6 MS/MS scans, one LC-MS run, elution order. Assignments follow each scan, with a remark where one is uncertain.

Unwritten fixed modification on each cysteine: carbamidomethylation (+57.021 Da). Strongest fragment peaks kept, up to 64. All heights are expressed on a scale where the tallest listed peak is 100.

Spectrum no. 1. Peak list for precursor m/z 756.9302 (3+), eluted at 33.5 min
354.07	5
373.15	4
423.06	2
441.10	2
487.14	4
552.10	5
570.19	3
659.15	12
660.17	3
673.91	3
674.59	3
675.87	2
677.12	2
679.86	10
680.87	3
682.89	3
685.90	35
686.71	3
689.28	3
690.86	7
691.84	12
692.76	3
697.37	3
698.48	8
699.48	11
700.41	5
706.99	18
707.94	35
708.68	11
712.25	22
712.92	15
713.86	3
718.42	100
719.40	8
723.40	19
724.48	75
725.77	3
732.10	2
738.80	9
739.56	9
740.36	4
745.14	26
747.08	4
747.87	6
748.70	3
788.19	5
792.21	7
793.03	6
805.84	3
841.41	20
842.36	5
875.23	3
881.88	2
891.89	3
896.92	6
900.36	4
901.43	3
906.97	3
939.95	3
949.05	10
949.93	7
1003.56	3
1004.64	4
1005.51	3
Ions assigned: 373.15 y(3), 659.15 y(6), 788.19 y(7), 875.23 y(8), 841.41 y(15)++, 724.48 precursor-H3PO4+++, 660.17 y(6) iso1
Matches:
1. ENQSEGKGS[+79.9663]DS[+79.9663]DSEGDNPEK, uncertain
2. ENQSEGKGS[+79.9663]DSDS[+79.9663]EGDNPEK, outside chance
3. ENQSEGKGSDS[+79.9663]DS[+79.9663]EGDNPEK, outside chance
Measured neutral mass: 2267.769 Da

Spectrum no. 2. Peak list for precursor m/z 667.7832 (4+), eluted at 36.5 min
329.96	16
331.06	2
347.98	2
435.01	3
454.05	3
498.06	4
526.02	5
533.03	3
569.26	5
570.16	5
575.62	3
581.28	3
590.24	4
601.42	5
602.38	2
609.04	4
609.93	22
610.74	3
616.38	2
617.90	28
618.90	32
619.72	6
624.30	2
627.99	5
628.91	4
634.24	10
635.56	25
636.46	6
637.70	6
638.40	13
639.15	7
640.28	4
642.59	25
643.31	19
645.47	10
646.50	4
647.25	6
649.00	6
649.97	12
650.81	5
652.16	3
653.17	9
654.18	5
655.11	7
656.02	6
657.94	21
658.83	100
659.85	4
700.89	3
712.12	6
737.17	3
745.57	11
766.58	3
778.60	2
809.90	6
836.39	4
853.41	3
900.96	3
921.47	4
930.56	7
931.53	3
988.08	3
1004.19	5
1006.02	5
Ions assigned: 658.83 y(15)++, 745.57 y(17)++, 853.41 y(19)++, 653.17 y(22)+++, 526.02 b(4), 655.11 b(5), 712.12 b(6), 618.90 b(12)++, 643.31 precursor-H3PO4++++
Matches:
1. RDS[+79.9663]SEGPPGSEGDGGGQSKPSSGGGVDK, uncertain
2. RDSS[+79.9663]EGPPGSEGDGGGQSKPSSGGGVDK, uncertain
Measured neutral mass: 2667.104 Da

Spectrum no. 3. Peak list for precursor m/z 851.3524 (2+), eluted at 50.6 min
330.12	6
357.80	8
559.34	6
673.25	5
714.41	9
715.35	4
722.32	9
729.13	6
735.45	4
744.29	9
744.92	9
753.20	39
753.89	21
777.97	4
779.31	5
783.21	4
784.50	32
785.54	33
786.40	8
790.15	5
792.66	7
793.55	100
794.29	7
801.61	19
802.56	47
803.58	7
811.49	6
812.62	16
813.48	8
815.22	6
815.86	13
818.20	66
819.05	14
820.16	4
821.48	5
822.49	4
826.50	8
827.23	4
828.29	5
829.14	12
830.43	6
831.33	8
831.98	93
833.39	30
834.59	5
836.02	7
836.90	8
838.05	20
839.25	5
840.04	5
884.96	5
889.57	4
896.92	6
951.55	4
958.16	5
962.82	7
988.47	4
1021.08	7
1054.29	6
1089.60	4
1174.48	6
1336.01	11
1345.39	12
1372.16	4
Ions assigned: 559.34 y(5), 784.50 y(8), 951.55 y(9), 779.31 y(14)++, 1054.29 b(10)-H2O, 802.56 precursor-H3PO4++
Matches:
1. GSHS[+79.9663]QSSS[+79.9663]PGALTLGR, outside chance
2. GSHSQSS[+79.9663]S[+79.9663]PGALTLGR, outside chance
3. GSHSQS[+79.9663]SS[+79.9663]PGALTLGR, outside chance
4. GSHS[+79.9663]QS[+79.9663]SSPGALTLGR, outside chance
Measured neutral mass: 1700.690 Da

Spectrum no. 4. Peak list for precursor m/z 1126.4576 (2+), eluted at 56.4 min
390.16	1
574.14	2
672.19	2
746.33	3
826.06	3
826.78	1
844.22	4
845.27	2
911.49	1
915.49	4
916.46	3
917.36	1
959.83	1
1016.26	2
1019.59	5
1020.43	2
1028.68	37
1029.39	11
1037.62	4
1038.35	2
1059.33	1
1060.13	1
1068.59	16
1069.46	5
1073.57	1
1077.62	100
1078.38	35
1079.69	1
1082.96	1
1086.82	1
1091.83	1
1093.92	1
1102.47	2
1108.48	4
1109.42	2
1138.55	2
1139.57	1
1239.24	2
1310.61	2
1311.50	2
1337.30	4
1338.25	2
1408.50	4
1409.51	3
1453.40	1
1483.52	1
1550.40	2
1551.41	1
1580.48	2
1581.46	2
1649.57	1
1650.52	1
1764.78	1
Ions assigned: 390.16 y(3), 672.19 y(5), 844.22 y(7), 1016.26 y(9), 1337.30 y(12), 915.49 b(9), 1069.46 b(11), 1408.50 b(14), 574.14 y(5)-H3PO4, 746.33 y(7)-H3PO4, 1138.55 b(12)-H3PO4, 1310.61 b(14)-H3PO4, 1649.57 b(17)-H3PO4, 1077.62 precursor-H3PO4++, 845.27 y(7) iso1, 916.46 b(9) iso1, 1139.57 b(12)-H3PO4 iso1, 1338.25 y(12) iso1, 1409.51 b(14) iso1
Matches:
1. FGEAVVVGRPGS[+79.9663]GDGDS[+79.9663]DQSR, probable
2. FGEAVVVGRPGS[+79.9663]GDGDSDQS[+79.9663]R, outside chance
Mass error: +2.8 ppm
Bonds covered: 6 of 20
Measured neutral mass: 2250.901 Da
Residues the ladder does not order: F1-R9, P10-G11, G13-D14, G15-D16, S17-D18, Q19-R21

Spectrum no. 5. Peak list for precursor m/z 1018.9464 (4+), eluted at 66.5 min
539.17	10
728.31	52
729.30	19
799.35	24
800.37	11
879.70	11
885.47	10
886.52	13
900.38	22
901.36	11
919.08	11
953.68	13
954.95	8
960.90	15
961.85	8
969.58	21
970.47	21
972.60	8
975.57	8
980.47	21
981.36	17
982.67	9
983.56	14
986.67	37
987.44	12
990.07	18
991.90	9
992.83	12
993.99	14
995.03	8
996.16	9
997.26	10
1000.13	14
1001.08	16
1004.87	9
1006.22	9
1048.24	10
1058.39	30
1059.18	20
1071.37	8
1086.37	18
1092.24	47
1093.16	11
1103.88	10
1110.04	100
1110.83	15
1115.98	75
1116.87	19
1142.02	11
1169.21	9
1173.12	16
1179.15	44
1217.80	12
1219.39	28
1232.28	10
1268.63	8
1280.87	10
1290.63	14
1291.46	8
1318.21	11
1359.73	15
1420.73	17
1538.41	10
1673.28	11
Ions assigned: 728.31 y(6), 799.35 y(7), 900.38 y(8), 954.95 y(17)++, 1048.24 y(19)++, 1142.02 y(21)++, 1179.15 y(34)+++, 539.17 b(5), 990.07 b(20)++, 1673.28 b(33)++, 1232.28 b(25)-H3PO4++, 1538.41 b(31)-H3PO4++, 1280.87 b(25)++ or b(26)-H3PO4++, 729.30 y(6) iso1, 800.37 y(7) iso1
Matches:
1. ESPPQPPADDGAEEPGSETSDAKST[+79.9663]PTAEDVTAPLVDER, uncertain
2. ESPPQPPADDGAEEPGSETSDAKS[+79.9663]TPTAEDVTAPLVDER, outside chance
3. ESPPQPPADDGAEEPGSETSDAKSTPT[+79.9663]AEDVTAPLVDER, outside chance
4. ESPPQPPADDGAEEPGSETSDAKSTPTAEDVT[+79.9663]APLVDER, outside chance
Measured neutral mass: 4071.756 Da

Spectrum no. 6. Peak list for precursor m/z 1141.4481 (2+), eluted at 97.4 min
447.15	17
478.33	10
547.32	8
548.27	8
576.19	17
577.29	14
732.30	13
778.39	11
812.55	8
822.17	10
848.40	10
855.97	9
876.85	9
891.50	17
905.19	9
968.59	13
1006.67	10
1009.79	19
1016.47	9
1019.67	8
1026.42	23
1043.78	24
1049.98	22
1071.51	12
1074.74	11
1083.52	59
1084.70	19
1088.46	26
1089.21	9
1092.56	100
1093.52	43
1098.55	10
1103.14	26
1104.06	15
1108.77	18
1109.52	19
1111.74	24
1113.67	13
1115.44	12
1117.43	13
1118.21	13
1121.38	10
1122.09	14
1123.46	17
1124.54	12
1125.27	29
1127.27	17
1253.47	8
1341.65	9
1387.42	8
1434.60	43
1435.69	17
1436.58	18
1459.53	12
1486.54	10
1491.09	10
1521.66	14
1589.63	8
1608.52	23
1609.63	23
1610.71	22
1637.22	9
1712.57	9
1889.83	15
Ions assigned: 447.15 y(4), 576.19 y(5), 778.39 y(7), 891.50 y(8), 1434.60 y(13), 1521.66 y(14), 1117.43 y(10)-H2O, 1486.54 b(13)-H2O, 1608.52 b(15)-H3PO4, 1092.56 precursor-H3PO4++, 1435.69 y(13) iso1, 1609.63 b(15)-H3PO4 iso1
Matches:
1. S[+79.9663]PES[+79.9663]LSSPAMEDLAMEWGGK, favoured
2. S[+79.9663]PESLS[+79.9663]SPAMEDLAMEWGGK, outside chance
3. S[+79.9663]PESLSS[+79.9663]PAMEDLAMEWGGK, outside chance
Measured neutral mass: 2280.882 Da

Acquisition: Derived from Mus musculus. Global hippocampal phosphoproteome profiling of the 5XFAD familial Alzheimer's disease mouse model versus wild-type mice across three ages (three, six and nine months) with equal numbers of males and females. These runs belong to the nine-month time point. The sample: material: hippocampus; time: 9 months of age; extract: TiO2-enriched phosphopeptides. The protein sample was treated with trypsin for digestion. How were the spectra acquired? On LTQ Orbitrap Elite, using CID. The fragment scans are low resolution (about ±0.5 m/z).